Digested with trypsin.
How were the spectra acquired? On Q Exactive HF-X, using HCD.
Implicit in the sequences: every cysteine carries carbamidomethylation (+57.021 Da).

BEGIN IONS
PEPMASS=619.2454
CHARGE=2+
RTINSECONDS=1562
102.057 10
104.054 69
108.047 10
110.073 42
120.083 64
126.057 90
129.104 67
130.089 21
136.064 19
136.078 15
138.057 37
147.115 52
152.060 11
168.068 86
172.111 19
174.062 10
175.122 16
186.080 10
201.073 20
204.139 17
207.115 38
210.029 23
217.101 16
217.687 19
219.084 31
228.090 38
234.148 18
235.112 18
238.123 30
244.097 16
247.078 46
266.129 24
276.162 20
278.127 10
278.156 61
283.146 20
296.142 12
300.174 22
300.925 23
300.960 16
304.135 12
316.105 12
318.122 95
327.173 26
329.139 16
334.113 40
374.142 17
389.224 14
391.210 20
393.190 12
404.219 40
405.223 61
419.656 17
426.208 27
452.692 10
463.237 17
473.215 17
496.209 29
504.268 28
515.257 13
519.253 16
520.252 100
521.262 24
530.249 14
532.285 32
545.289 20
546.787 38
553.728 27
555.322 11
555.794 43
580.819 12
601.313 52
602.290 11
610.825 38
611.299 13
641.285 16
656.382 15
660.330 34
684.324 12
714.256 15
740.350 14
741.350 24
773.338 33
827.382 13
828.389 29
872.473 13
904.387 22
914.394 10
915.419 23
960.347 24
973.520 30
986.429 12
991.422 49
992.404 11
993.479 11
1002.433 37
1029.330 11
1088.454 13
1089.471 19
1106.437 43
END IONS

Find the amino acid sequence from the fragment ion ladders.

From precursor m/z 619.2454 and charge 2+, the neutral mass comes to 1236.476 Da.

y ions in order from the C-terminus, measured from water plus a proton (19.018):
y1 147.115: +128.097 = K
y2 278.156: +131.041 = M
y3 393.190: +115.034 = D
y4 530.249: +137.059 = H
y6 773.338: +243.089 = perhaps D + Q, or E + N, or G + W (order unknown)
y? 1106.437: +333.099 = perhaps M(+15.99) + W (order unknown)
MH+ minus the last y ion: 131.05 = M

b ladder, read from the N-terminal end, beginning with a proton (1.007):
b2 247.078: +246.071 = perhaps D + M (order unknown)
b3 334.113: +87.035 = S

Between the cleavages of b 247.078 and y 1106.437, by the precursor mass: 115.02 = D
Between the cleavages of b 334.113 and y 773.338, by the precursor mass: 131.04 = M

From these steps alone: MDSM<gap 243.089>HDMK.

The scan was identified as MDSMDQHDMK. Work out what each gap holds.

DQ accounts for the 243.089 gap (calc. 243.086).
Calculated mass 1236.457 Da; observed 1236.476 Da.

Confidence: 99%
Peak identities:
* 147.115 = y(1)
* 278.156 = y(2)
* 393.190 = y(3)
* 530.249 = y(4)
* 773.338 = y(6)
* 452.692 = y(7)^2
* 496.209 = y(8)^2
* 1106.437 = y(9)
* 553.728 = y(9)^2
* 247.078 = b(2)
* 334.113 = b(3)
* 129.104 = y(1)-H2O
* 130.089 = y(1)-NH3
* 641.285 = y(5)-NH3
* 219.084 = a(2)
* 104.054 = imm(M)
* 110.073 = imm(H)